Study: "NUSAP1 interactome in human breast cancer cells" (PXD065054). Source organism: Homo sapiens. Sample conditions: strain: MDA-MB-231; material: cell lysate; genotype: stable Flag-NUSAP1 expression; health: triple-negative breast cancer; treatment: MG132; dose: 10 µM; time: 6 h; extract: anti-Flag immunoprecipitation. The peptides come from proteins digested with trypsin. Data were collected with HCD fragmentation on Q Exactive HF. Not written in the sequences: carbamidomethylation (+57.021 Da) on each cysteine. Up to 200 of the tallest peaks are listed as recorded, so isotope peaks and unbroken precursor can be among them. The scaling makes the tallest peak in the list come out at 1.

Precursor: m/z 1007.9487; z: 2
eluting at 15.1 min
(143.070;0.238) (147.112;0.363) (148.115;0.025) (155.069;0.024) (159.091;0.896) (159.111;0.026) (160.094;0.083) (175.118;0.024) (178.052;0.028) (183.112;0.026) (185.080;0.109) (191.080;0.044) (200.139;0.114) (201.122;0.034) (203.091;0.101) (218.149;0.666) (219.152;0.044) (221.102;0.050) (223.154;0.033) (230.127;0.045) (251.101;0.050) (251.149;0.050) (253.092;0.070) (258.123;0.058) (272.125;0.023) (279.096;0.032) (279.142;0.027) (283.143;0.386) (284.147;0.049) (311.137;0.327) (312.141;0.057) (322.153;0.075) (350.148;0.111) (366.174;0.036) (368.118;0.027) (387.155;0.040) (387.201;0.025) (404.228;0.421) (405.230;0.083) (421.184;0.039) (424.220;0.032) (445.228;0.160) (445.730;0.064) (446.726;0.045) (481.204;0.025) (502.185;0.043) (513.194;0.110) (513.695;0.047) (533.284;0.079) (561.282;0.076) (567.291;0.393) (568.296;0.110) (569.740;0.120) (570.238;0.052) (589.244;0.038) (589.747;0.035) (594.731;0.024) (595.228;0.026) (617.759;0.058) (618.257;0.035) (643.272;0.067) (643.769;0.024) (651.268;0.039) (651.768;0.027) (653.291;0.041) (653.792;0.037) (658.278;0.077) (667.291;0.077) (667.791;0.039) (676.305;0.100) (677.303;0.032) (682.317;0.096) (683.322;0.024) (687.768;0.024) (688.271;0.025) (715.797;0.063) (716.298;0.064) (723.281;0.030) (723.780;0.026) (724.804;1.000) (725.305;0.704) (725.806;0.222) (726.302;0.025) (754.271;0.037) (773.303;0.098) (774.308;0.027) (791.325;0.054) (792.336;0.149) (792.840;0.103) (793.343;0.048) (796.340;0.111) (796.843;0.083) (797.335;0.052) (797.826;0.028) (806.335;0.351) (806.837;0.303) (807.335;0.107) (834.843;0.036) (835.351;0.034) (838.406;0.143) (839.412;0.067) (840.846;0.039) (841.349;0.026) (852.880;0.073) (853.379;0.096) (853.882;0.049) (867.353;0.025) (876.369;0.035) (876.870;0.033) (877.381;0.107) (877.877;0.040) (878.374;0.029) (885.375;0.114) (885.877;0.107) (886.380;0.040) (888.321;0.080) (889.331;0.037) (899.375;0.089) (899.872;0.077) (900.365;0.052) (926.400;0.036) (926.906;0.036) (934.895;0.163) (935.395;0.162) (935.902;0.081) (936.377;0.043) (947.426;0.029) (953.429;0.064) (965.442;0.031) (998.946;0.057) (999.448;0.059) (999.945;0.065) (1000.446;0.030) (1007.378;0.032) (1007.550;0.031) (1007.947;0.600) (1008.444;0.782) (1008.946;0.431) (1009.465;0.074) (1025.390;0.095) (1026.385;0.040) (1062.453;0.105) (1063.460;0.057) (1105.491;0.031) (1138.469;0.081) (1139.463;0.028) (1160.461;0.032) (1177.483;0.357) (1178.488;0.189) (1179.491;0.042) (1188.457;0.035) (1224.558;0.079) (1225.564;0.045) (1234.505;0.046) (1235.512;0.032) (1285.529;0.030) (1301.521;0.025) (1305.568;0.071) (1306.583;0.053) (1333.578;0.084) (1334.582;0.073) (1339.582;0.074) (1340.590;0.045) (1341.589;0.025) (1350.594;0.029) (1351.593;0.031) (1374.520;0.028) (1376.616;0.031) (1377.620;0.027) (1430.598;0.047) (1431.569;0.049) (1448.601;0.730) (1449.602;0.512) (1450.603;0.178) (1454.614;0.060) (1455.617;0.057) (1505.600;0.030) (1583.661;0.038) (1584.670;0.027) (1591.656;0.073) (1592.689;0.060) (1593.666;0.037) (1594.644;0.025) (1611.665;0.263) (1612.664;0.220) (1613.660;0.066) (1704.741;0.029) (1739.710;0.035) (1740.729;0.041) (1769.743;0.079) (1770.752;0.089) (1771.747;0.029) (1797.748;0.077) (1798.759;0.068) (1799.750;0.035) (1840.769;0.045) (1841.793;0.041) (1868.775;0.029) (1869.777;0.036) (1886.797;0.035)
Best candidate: YFLHDDRDDGVDYWAK
Chance of being right: 99%
Other contenders: nothing close
Monoisotopic mass: 2013.8857 Da | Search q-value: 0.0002 | Source protein: Bcl-2-associated transcription factor 1 (BCLAF1, Q9NYF8) | Location: 846-861 | Precursor neutral mass: 2013.883 Da
Peak identities: 147.112 y1; 218.149 y2; 404.228 y3; 567.291 y4; 682.317 y5; 838.406 y7; 953.429 y8; 1224.558 y10; 1339.582 y11; 1454.614 y12; 1591.656 y13; 796.340 y13^2; 1704.741 y14; 852.880 y14^2; 311.137 b2; 424.220 b3; 561.282 b4; 676.305 b5; 791.325 b6; 947.426 b7; 1062.453 b8; 1177.483 b9; 589.244 b9^2; 1234.505 b10; 617.759 b10^2; 1333.578 b11; 667.291 b11^2; 1448.601 b12; 724.804 b12^2; 1611.665 b13; 806.335 b13^2; 1797.748 b14; 899.375 b14^2; 1868.775 b15; 934.895 b15^2; 200.139 y2-H2O; 201.122 y2-NH3; 387.201 y3-NH3; 1160.461 b9-NH3; 1430.598 b12-H2O; 1431.569 b12-NH3; 715.797 b12-H2O^2; 716.298 b12-NH3^2; 1593.666 b13-H2O; 1594.644 b13-NH3; 797.826 b13-NH3^2; 283.143 a2; 533.284 a4; 1583.661 a13; 1769.743 a14; 998.946 precursor-H2O^2; 1007.947 precursor^2; 223.154 internal LH-CO; 230.127 internal WA-CO; 251.101 internal DY-CO; 251.149 internal LH; 253.092 internal HD; 258.123 internal WA; 272.125 internal DGV; 279.096 internal DY; 322.153 internal YW-CO; 350.148 internal YW; 366.174 internal LHD; 368.118 internal HDD; 421.184 internal YWA; 481.204 internal LHDD; 502.185 internal DDRD; 159.091 imm W; 148.115 y1 M+1; 160.094 imm W M+1; 219.152 y2 M+1; 284.147 a2 M+1; 312.141 b2 M+1; 405.230 y3 M+1; 568.296 y4 M+1; 589.747 b9^2 M+1; 618.257 b10^2 M+1; 667.791 b11^2 M+1; 677.303 b5 M+1; 683.322 y5 M+1; 725.305 b12^2 M+1; 725.806 b12^2 M+2; 726.302 b12^2 M+3; 796.843 y13^2 M+1; 806.837 b13^2 M+1; 807.335 b13^2 M+2; 839.412 y7 M+1; 853.379 y14^2 M+1; 853.882 y14^2 M+2; 899.872 b14^2 M+1; 935.395 b15^2 M+1; 935.902 b15^2 M+2; 999.448 precursor-H2O^2 M+1; 999.945 precursor-H2O^2 M+2; 1000.446 precursor-H2O^2 M+3; 1008.444 precursor^2 M+1; 1008.946 precursor^2 M+2; 1063.460 b8 M+1; 1178.488 b9 M+1; 1179.491 b9 M+2; 1225.564 y10 M+1; 1235.512 b10 M+1; 1334.582 b11 M+1; 1340.590 y11 M+1; 1341.589 y11 M+2; 1449.602 b12 M+1; 1450.603 b12 M+2; 1455.617 y12 M+1; 1584.670 a13 M+1; 1612.664 b13 M+1; 1613.660 b13 M+2; 1770.752 a14 M+1; 1771.747 a14 M+2; 1798.759 b14 M+1; 1799.750 b14 M+2; 1869.777 b15 M+1